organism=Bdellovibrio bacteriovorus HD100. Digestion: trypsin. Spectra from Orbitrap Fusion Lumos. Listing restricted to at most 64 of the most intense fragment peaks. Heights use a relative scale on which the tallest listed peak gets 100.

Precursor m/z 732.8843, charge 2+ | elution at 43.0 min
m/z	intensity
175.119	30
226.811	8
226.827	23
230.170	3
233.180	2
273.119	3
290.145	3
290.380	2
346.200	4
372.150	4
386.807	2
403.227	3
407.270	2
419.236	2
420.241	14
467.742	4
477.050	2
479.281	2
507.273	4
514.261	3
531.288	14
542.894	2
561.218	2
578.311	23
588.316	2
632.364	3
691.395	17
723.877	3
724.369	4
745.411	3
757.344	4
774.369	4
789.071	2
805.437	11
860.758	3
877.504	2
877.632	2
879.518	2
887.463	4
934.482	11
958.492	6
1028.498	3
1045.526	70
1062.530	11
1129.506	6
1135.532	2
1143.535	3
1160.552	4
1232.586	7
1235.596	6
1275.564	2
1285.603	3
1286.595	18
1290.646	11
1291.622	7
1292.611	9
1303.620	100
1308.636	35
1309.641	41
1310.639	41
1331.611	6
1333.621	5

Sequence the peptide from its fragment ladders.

At charge 2+, a precursor m/z of 732.8843 gives a neutral mass of 1463.754 Da.

y ions: C-terminus first, starting mass water plus a proton (19.018):
y1 175.119: +156.101 = R
y2 290.145: +115.026 = D
y3 403.227: +113.082 = L/I
y4 531.288: +128.061 = Q
y6 774.369: +243.081 = a gap, perhaps D + Q, or E + N, or G + W
y7 887.463: +113.094 = L/I
y8 958.492: +71.029 = A
y9 1045.526: +87.034 = S
Between the last y ion and the whole peptide (MH+): 419.24 = D with the terminal +304.21

Here is the b series, read from the N-terminus and starting from a proton (1.007):
b1 420.241: +419.234 = D with the terminal +304.21
b2 507.273: +87.032 = S
b3 578.311: +71.038 = A
b4 691.395: +113.084 = L/I
b5 805.437: +114.042 = N
b6 934.482: +129.045 = E
b7 1062.530: +128.048 = Q
b9 1290.646: +228.116 = a gap, perhaps D + L/I, or E + V
MH+ minus water minus the last b ion: 156.10 = R

The matching sequence is [TMTpro]-DSAINEQIDR, which has a calculated mass of 1463.754 Da. The mass differences alone cannot distinguish L from I.

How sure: firm, 99%
Annotation: y1 at 175.119 | y2-NH3 at 273.119 | y2 at 290.145 | internal NEQ at 372.150 | y3 at 403.227 | b1 at 420.241 | a2 at 479.281 | b2 at 507.273 | y4-NH3 at 514.261 | y4 at 531.288 | b3 at 578.311 | b4 at 691.395 | p-H2O++ at 723.877 | p-NH3++ at 724.369 | y6-NH3 at 757.344 | y6 at 774.369 | b5 at 805.437 | y7 at 887.463 | b6 at 934.482 | y8 at 958.492 | y9-NH3 at 1028.498 | y9 at 1045.526 | b7 at 1062.530 | b9 at 1290.646